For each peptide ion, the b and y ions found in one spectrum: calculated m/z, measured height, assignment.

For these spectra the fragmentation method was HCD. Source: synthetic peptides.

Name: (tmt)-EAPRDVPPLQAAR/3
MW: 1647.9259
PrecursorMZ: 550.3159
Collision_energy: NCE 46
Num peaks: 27
175.119 56 y1
246.156 7 y2
317.193 10 y3
328.198 8 y6++
342.206 16 b4++
359.213 44 b1
376.724 9 y7++
399.719 100 b5++
430.250 82 b2
445.252 17 y4
449.253 90 b6++
497.780 34 b7++
527.303 4 b3
546.306 33 b8++
558.336 21 y5
602.848 22 b9++
610.349 5 y11++
645.867 12 y12++
655.389 79 y6
666.877 16 b10++
737.914 2 b12++
752.441 98 y7
798.431 11 b5
851.510 32 y8
897.499 5 b6
966.537 14 y9
1204.689 4 b9

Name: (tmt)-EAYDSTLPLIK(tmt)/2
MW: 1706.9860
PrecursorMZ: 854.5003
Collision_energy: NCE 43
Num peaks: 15
359.213 94 b1
376.276 100 y1
430.250 59 b2
489.360 44 y2
593.313 23 b3
602.444 9 y3
699.497 86 y4
708.340 96 b4
795.372 35 b5
812.581 7 y5
896.420 48 b6
1000.660 6 y7
1009.504 21 b7
1106.557 3 b8
1219.641 3 b9

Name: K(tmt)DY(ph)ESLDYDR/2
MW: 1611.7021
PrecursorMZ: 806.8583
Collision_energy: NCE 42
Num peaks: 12
175.119 100 y1
290.146 5 y2
453.209 63 y3
473.292 27 b2
568.236 6 y4
681.320 4 y5
716.322 5 b3
768.352 8 y6
845.364 4 b4
932.396 4 b5
1140.425 9 y8
1160.507 8 b7

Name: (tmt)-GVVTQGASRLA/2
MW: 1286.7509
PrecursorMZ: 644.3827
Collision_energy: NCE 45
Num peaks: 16
203.139 16 y2
359.240 16 y3
386.260 93 b2
446.272 11 y4
485.328 100 b3
517.309 13 y5
543.317 15 b9++
574.331 26 y6
586.376 66 b4
702.389 14 y7
714.435 32 b5
771.456 64 b6
803.437 20 y8
842.493 25 b7
902.505 17 y9
929.525 22 b8

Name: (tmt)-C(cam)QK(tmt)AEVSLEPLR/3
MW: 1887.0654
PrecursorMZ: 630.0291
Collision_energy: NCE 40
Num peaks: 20
175.119 100 y1
288.203 5 y2
385.256 72 y3
390.201 17 b1
438.262 12 b3++
473.781 15 b4++
514.298 8 y4
518.259 6 b2
538.302 61 b5++
587.836 30 b6++
627.382 5 y5
631.352 67 b7++
687.894 27 b8++
714.414 15 y6
749.943 9 y11++
752.416 35 b9++
813.483 34 y7
857.484 17 b11++
942.525 7 y8
1013.563 17 y9

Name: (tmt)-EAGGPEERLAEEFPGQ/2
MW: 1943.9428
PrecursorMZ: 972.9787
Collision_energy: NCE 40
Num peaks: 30
147.076 44 y1
204.098 56 y2
301.151 82 y3
359.213 100 b1
430.250 38 b2
448.219 11 y4
487.271 35 b3
528.270 18 b8++
544.293 72 b4
584.812 3 b9++
620.330 6 b10++
641.346 7 b5
684.852 28 b11++
706.304 1 y6
749.373 29 b12++
770.388 51 b6
822.907 4 b13++
871.433 11 b14++
899.431 25 b7
899.944 2 b15++
1046.526 11 y9
1055.532 4 b8
1175.569 11 y10
1239.653 1 b10
1368.696 5 b11
1401.664 3 y12
1458.686 7 y13
1497.738 6 b12
1515.707 5 y14
1586.745 7 y15

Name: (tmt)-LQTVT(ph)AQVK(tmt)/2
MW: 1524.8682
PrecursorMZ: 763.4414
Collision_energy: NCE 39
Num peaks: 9
343.254 92 b1
376.276 100 y1
471.313 80 b2
475.344 51 y2
572.361 64 b3
603.403 29 y3
671.429 28 b4
674.440 44 y4
1051.539 1 b7

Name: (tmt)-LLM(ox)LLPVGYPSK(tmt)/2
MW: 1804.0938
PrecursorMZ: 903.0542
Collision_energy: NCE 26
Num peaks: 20
343.254 13 b1
376.276 6 y1
456.338 13 b2
560.361 37 y3
603.374 9 b3
716.458 19 b4
723.424 5 y4
731.931 1 y11++
780.445 17 y5
829.542 80 b5
879.514 3 y6
926.595 1 b6
976.567 100 y7
1025.663 10 b7
1082.684 3 b8
1089.651 14 y8
1202.735 7 y9
1245.748 13 b9
1349.770 6 y10
1462.854 5 y11

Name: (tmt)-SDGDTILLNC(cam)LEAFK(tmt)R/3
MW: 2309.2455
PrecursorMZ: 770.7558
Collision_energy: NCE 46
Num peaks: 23
175.119 32 y1
317.202 12 b1
375.745 8 y4++
432.229 32 b2
489.251 9 b3
496.808 1 y6++
532.377 4 y2
576.823 1 y7++
604.278 100 b4
633.845 1 y8++
679.445 3 y3
705.325 82 b5
750.482 12 y4
818.409 45 b6
879.525 6 y5
931.493 21 b7
992.609 4 y6
1044.578 4 b8
1152.640 4 y7
1158.620 2 b9
1266.683 6 y8
1379.767 5 y9
1492.851 3 y10

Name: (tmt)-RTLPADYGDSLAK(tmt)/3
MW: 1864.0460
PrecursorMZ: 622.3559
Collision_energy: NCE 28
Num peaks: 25
244.163 2 b2++
280.702 1 y3++
300.705 4 b3++
349.232 3 b4++
376.276 24 y1
384.750 3 b5++
442.264 100 b6++
447.313 64 y2
487.319 1 b2
523.795 9 b7++
552.306 10 b8++
560.397 16 y3
600.403 3 b3
609.819 64 b9++
633.332 2 y10++
647.429 35 y4
653.335 26 b10++
709.878 15 b11++
745.396 5 b12++
762.456 6 y5
768.493 1 b5
819.477 11 y6
883.520 6 b6
982.541 18 y7
1218.632 1 b9

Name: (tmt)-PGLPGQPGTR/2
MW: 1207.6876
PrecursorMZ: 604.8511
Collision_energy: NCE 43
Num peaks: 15
175.119 68 y1
276.167 5 y2
327.223 2 b1
333.188 2 y3
384.244 76 b2
430.241 43 y4
497.328 100 b3
558.299 3 y5
615.321 5 y6
651.403 20 b5
712.374 56 y7
779.461 22 b6
825.458 5 y8
882.479 11 y9
933.536 2 b8

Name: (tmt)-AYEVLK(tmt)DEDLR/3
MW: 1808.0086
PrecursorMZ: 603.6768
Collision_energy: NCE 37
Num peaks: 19
175.119 26 y1
288.203 100 y2
301.207 9 b1
403.230 3 y3
464.271 5 b2
532.273 7 y4
559.324 3 y7++
581.865 4 b6++
593.313 13 b3
608.859 3 y8++
639.379 16 b7++
647.299 2 y5
673.380 2 y9++
692.382 9 b4
703.900 6 b8++
754.912 3 y10++
761.414 65 b9++
805.466 5 b5
1004.557 1 y6

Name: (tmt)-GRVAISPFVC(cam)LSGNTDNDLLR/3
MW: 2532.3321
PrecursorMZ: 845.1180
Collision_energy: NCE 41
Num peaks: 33
175.119 67 y1
222.150 16 b2++
271.684 4 b3++
287.192 3 b1
288.203 14 y2
307.203 20 b4++
363.745 12 b5++
373.196 1 y6++
401.287 86 y3
407.261 35 b6++
443.293 9 b2
455.787 41 b7++
516.314 19 y4
529.321 100 b8++
542.361 5 b3
578.856 42 b9++
630.357 62 y5
658.871 22 b10++
715.413 4 b11++
726.482 10 b5
745.384 10 y6
758.929 3 b12++
813.514 20 b6
846.432 10 y7
910.567 2 b7
960.474 6 y8
1017.496 19 y9
1057.636 21 b8
1104.528 31 y10
1156.704 6 b9
1217.612 10 y11
1377.643 9 y12
1476.711 2 y13

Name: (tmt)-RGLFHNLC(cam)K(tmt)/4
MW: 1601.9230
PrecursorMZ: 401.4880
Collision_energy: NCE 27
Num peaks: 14
268.657 6 y2++
280.840 10 b5+++
318.854 86 b6+++
325.199 6 y3++
352.226 9 b4++
356.549 22 b7+++
376.276 57 y1
409.892 2 b8+++
420.756 100 b5++
477.777 83 b6++
534.319 16 b7++
536.306 84 y2
649.390 9 y3
703.445 3 b4